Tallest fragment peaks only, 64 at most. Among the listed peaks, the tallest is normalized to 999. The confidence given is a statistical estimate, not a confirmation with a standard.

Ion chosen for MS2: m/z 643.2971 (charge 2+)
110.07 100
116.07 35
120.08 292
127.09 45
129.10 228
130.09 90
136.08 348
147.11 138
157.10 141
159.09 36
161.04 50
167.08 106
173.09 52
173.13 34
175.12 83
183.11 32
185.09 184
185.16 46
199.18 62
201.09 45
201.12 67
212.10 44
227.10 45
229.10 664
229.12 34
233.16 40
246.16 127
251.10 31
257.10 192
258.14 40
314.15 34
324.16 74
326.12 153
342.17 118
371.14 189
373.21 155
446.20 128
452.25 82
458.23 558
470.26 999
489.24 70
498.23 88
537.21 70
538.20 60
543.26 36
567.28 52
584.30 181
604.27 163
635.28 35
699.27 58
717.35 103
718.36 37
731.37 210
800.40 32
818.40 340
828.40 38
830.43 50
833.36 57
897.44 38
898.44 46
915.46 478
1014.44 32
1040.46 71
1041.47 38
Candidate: C[+39.9949]LNPSFNPPEK
Probability correct: 75%
Precursor neutral mass: 1284.580 Da
Labelled peaks: 120.08 immonium F | 129.10 y1-H2O | 130.09 y1-NH3 | 147.11 y1 | 157.10 internal PS-CO | 167.08 internal PS-H2O | 185.09 internal PS | 212.10 internal NP | 227.10 internal PE | 229.10 a2 | 257.10 b2 | 258.14 y2-H2O | 324.16 internal PPE | 371.14 b3 | 373.21 y3 | 446.20 internal NPSF | 452.25 y4-H2O | 458.23 y8^2+ | 470.26 y4 | 537.21 b5-H2O | 538.20 b5-NH3 | 543.26 internal PSFNP | 567.28 y5-NH3 | 584.30 y5 | 731.37 y6 | 800.40 y7-H2O | 818.40 y7 | 897.44 y8-H2O | 898.44 y8-NH3 | 915.46 y8

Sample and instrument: Organism(s): Homo sapiens. The study asks which proteins glioblastoma cells secrete under hypoxia in a PERK-dependent way. Conditioned serum-free media from LN308 cells were collected after 72 h under hypoxia or normoxia, with or without the PERK inhibitor GSK2606414, and analysed by label-free shotgun proteomics. The sample: strain: LN308 glioblastoma cell line; material: conditioned medium (secretome); medium: serum-free DMEM; extract: ethanol-precipitated proteins, tryptic digest. Digested with trypsin. Spectra from Q Exactive, fragmentation method HCD.